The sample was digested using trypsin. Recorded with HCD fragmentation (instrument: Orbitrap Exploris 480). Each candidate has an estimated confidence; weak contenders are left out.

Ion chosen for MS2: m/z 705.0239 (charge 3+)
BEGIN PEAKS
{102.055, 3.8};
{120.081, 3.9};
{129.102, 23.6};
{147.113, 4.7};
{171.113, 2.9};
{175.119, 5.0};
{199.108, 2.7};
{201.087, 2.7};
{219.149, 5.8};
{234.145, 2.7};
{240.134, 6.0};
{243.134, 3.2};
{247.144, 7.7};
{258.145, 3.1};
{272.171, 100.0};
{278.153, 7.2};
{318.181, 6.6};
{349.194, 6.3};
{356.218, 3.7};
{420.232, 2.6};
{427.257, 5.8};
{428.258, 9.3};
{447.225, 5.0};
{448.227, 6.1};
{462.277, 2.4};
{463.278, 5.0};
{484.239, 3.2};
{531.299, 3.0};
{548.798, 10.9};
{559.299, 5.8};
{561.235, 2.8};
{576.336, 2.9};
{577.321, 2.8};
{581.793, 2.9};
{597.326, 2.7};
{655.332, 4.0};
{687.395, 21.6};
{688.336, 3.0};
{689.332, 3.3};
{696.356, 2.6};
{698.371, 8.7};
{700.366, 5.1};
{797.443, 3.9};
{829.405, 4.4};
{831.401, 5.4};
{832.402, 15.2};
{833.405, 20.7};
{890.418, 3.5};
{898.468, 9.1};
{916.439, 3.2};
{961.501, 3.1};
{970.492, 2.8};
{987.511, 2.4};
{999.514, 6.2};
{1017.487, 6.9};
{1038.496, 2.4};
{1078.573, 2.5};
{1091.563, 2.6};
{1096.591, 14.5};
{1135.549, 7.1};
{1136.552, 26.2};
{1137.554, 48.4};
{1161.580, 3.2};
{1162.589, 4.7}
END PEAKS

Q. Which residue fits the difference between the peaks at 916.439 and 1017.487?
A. The gap is 101.048, which matches threonine (T), residue mass 101.048.

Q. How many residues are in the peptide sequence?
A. A total of 19 residues.

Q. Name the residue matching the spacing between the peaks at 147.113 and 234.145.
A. For a gap of 87.032, the match is serine (S), with residue mass 87.032.

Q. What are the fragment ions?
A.
- imm(E), 102.055
- b2-H2O++, 120.081
- y1-H2O, 129.102
- y1, 147.113
- y3++, 199.108
- y2, 234.145
- b2-NH3, 240.134
- y4, 484.239
- y10++, 548.798
- y5, 597.326
- y6, 698.371
- b6, 700.366
- y7, 797.443
- b7, 829.405
- b8, 916.439
- b9, 1017.487
- y10-H2O, 1078.573
- y10, 1096.591

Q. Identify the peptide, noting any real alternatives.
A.
1) KQNVTEESTPTTVTLSYSK: 99%

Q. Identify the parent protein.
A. DUF1080 domain-containing protein (DWX27_16210, A0A3E4KVZ5, Bacteroides intestinalis), residues 26 to 44.